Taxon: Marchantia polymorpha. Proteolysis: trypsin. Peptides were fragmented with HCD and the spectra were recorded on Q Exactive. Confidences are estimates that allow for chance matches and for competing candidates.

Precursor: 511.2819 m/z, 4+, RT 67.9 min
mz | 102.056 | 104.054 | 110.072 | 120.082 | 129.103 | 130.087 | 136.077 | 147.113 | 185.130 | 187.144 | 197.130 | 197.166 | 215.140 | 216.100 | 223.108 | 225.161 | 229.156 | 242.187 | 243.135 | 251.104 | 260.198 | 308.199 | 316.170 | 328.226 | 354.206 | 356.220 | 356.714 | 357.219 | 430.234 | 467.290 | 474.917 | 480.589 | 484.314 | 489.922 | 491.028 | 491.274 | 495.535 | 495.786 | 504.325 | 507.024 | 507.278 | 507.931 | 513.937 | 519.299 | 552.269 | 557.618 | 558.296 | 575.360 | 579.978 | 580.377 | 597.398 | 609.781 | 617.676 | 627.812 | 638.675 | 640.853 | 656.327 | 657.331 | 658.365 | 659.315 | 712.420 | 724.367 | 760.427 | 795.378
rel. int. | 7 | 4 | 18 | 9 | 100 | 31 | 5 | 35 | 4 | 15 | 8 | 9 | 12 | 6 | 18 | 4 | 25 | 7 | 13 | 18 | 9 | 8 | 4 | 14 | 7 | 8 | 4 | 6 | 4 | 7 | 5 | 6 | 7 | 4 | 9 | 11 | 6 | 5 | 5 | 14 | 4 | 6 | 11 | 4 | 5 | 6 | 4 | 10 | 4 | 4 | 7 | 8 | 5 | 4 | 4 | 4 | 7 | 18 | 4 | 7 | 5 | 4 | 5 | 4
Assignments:
- 147.113: y1
- 260.198: y2
- 187.144: y3(2+)
- 504.325: y4
- 575.360: y5
- 712.420: y6
- 356.714: y6(2+)
- 430.234: y7(2+)
- 552.269: y9(2+)
- 609.781: y10(2+)
- 659.315: y11(2+)
- 638.675: y16(3+)
- 242.187: b2
- 484.314: b4
- 597.398: b5
- 489.922: b12(3+)
- 129.103: y1-18
- 130.087: y1-17
- 225.161: b2-17
- 354.206: b3-17
- 467.290: b4-17
- 580.377: b5-17
- 519.299: b9-17(2+)
- 657.331: b11-17(2+)
- 507.024: p-17(4+)
- 316.170: internal AML
- 356.220: internal LEI
- 102.056: imm E
- 104.054: imm M
- 110.072: imm H
- 507.278: p-17(4+) isotope
Leading candidate: KLEIIKVDDEM(+15.99)HAMLIK (99%)
Chemical formula: C90H156N22O27S2; Calculated monoisotopic mass: 2041.0952 Da; Precursor error: +1.6 ppm; Matched intensity: 58%; Cleavages seen: 14 of 16; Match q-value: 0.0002; Observed mass: 2041.098 Da; Order not shown by the fragments: E3-I4, D9-E10